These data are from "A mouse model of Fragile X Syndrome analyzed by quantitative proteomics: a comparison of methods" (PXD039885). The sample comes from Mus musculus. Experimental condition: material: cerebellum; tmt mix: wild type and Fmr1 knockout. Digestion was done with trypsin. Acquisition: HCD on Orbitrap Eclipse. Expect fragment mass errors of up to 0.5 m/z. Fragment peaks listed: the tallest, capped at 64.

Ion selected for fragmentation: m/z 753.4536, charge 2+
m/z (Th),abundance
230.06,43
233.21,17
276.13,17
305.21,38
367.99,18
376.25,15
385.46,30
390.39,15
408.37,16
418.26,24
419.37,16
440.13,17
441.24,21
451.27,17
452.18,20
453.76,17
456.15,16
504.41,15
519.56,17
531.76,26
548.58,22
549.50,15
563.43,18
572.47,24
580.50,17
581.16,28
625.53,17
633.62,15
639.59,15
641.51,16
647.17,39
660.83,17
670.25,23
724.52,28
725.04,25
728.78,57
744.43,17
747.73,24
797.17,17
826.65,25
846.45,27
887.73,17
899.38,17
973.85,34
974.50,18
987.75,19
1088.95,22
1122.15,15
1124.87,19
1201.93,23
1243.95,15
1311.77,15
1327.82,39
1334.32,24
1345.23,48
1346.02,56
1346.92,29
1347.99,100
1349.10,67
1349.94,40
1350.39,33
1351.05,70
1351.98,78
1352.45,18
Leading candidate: (tmtpro)-LDTLVQFPIR
Confidence in the match: 0.90
Mods: a TMTpro tag on the N-terminus
Elemental formula: C64[13C]7H117N15[15N]2O18
Theoretical neutral mass: 1504.8938 Da
Precursor mass error: -0.8 ppm
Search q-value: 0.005
From protein: Ubiquitin carboxyl-terminal hydrolase 11 (Usp11, Q99K46)
Protein positions: 800-809
Taxon: Mus musculus
Fragment annotation:
385.46: y3
973.85: y8
1088.95: y9
418.26: b1
747.73: b4
1201.93: b8-17
390.39: a1
744.43: precursor-18^2